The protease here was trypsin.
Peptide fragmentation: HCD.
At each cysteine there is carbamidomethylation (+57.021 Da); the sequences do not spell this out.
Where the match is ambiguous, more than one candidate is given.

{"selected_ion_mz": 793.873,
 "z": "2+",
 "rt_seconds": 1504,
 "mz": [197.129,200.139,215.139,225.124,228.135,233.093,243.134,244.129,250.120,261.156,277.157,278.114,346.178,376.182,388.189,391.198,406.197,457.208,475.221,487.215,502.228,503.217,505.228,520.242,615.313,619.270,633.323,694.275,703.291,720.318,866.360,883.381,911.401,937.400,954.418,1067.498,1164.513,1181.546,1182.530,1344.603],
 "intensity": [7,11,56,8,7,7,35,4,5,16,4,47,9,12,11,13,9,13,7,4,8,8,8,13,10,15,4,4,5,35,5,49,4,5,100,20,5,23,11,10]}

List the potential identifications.
#1 ELYNIAYTNEDNK, probability 99%

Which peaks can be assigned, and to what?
{"NI-28 internal": 200.139, "a2": 215.139, "b2-18": 225.124, "NI internal": 228.135, "b2": 243.134, "y2-17": 244.129, "YN-28 internal": 250.120, "y2": 261.156, "LY internal": 277.157, "YN internal": 278.114, "y3": 376.182, "b3-18": 388.189, "LYN internal": 391.198, "b3": 406.197, "y4-18": 487.215, "b4-18": 502.228, "b4-17": 503.217, "y4": 505.228, "b4": 520.242, "b5-18": 615.313, "y5": 619.270, "b5": 633.323, "y6-17": 703.291, "y6": 720.318, "y7-17": 866.360, "y7": 883.381, "y8-17": 937.400, "y8": 954.418, "y9": 1067.498, "y10-17": 1164.513, "y10": 1181.546, "y11": 1344.603}

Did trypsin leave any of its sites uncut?
Zero missed sites.

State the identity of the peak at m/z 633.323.
The ion at m/z 633.323 is b5, corresponding to the first 5 residues (ELYNI), charge 1+.

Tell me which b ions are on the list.
b2, b3, b4 and b5.

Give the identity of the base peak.
Ion y8 is the peak at m/z 954.418: the last 8 residues (AYTNEDNK), charge 1+.